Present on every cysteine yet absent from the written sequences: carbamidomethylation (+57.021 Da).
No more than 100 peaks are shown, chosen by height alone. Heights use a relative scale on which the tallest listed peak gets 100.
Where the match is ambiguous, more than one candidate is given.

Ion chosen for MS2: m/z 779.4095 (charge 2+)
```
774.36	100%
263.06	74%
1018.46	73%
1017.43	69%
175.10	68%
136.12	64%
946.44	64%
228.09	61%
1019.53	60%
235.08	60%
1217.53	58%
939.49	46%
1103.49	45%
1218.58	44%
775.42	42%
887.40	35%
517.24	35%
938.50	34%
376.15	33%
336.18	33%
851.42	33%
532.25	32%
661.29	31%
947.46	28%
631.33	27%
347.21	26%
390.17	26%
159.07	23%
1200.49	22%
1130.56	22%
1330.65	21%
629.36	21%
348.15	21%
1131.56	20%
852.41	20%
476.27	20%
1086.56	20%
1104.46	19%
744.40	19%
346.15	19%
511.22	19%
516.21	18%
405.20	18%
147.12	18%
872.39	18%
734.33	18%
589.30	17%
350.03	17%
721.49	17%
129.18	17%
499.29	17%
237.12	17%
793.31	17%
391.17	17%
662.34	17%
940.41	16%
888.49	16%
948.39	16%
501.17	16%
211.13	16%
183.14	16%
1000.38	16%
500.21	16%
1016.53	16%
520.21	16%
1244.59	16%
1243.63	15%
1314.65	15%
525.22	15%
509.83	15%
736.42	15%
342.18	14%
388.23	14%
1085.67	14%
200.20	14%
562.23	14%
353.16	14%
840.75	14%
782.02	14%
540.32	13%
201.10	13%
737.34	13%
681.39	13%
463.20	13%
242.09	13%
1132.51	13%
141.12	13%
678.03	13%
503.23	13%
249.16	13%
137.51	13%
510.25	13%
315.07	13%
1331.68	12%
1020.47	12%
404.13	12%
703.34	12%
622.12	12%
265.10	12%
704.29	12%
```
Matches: {"INLNSELLEEIDR": "very strong, 99%"}
Formula: C66H112N18O25
Monoisotopic mass: 1556.8046 Da
Share of listed intensity explained: 28%
Bond coverage: 9 of 12
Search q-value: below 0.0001
Source protein: Uncharacterized protein (Tery_3250, Q10ZG0)
Species: Trichodesmium erythraeum
Order not shown by the fragments: I1-N2, E10-D12
Annotated peaks:
* 175.10 = y1
* 200.20 = a2
* 211.13 = b2-17
* 228.09 = b2
* 525.22 = b5-17
* 532.25 = y4
* 661.29 = y5
* 662.34 = y5 iso1
* 774.36 = y6
* 775.42 = y6 iso1
* 887.40 = y7
* 888.49 = y7 iso1
* 1016.53 = y8
* 1103.49 = y9
* 1104.46 = y9 iso1
* 1200.49 = y10-17
* 1217.53 = y10
* 1218.58 = y10 iso1
* 1330.65 = y11
* 1331.68 = y11 iso1

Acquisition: This sample is of Trichodesmium erythraeum IMS101 origin. Sample conditions: strain: IMS101. Cleaved with trypsin. Measured on Orbitrap Fusion. Fragment tolerance: 0.5 m/z.